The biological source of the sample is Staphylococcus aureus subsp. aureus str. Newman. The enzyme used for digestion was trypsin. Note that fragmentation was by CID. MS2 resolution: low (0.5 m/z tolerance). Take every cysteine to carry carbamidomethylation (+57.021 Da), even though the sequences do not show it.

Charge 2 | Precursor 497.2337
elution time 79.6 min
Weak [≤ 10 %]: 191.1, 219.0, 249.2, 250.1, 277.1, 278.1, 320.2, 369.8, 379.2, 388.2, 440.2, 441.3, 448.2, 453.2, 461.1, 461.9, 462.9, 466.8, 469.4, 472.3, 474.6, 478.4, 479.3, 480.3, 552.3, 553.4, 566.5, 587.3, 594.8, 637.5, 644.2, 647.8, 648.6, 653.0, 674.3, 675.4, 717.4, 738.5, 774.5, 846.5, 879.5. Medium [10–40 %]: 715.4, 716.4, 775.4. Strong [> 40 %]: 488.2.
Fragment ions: 191.1 [a2], 219.0 [b2], 488.2 [p-H2O++], 674.3 [y5], 675.4 [y5 isotope], 775.4 [y6], 846.5 [y7]
Top hit: FATSDWMK(+8.01)
Match confidence: confident
Mods: a heavy SILAC label on K8; Monoisotopic mass: 992.4517 Da; Precursor error: +1.2 ppm; Cleavages seen: 3 of 7; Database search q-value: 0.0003; Organism: Staphylococcus aureus; Order not fixed by the main ion series: S4-K8